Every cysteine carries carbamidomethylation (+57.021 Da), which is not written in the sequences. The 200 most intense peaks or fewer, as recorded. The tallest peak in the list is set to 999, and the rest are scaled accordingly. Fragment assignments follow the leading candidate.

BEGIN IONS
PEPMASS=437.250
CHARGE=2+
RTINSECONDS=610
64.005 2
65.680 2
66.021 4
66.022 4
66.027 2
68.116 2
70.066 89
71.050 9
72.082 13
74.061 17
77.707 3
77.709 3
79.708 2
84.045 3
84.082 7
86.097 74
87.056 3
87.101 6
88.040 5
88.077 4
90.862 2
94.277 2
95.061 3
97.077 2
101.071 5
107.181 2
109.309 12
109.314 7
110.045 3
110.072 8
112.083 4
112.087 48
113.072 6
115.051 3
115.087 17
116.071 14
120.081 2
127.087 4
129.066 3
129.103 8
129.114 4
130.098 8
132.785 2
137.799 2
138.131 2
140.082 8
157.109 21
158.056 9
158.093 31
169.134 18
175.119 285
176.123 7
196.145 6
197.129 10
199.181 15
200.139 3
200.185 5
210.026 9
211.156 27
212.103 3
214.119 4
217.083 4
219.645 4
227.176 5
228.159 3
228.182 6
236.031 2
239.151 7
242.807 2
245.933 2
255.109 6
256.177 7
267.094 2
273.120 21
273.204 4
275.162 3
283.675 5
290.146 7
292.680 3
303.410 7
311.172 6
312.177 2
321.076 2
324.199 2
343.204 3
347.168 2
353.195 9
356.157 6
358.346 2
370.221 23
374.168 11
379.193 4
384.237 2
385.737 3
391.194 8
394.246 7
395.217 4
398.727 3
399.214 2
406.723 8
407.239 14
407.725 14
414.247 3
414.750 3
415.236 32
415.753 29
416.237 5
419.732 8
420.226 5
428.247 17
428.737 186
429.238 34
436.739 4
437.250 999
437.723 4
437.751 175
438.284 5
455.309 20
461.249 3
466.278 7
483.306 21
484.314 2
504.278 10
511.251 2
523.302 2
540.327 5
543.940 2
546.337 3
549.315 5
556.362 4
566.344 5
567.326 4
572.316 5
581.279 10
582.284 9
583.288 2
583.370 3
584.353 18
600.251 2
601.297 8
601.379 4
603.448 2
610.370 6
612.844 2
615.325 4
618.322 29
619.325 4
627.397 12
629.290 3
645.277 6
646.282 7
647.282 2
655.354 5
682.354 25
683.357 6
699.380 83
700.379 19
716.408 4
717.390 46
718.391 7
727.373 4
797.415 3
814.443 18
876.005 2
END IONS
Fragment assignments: 72.082 immonium V, 74.061 immonium T, 86.097 immonium L/I, 87.056 immonium N, 87.101 immonium L/I isotope, 88.040 immonium D, 112.087 immonium R-NH3, 129.114 a1, 157.109 y1-H2O, 158.093 y1-NH3, 175.119 y1, 176.123 y1 isotope, 214.119 int(VN), 217.083 int(TD), 228.182 a2, 239.151 b2-NH3, 256.177 b2, 273.120 y2-NH3, 283.675 b5-H2O++, 290.146 y2, 292.680 b5++, 353.195 b3-NH3, 370.221 b3, 374.168 y3-NH3, 391.194 y3, 428.247 precursor-H2O++, 428.737 precursor-NH3++, 429.238 precursor-NH3++ isotope, 437.250 precursor++, 437.751 precursor++ isotope, 455.309 a4, 466.278 b4-NH3, 483.306 b4, 504.278 y4, 556.362 a5, 566.344 b5-H2O, 567.326 b5-NH3, 584.353 b5, 601.297 y5-NH3, 618.322 y5, 619.325 y5 isotope, 682.354 b6-NH3, 683.357 b6-NH3 isotope, 699.380 b6, 700.379 b6 isotope, 717.390 y6, 718.391 y6 isotope
Peptide matches:
- RVNITDR (confidence 99%)
PTMs: none
Cleavages seen: 6 of 6
Order taken from the database: none

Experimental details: Taxon: Candidatus Nitrospira inopinata. The proteins underwent trypsin digestion. Tandem mass spectra were obtained on Q Exactive HF by means of HCD fragmentation.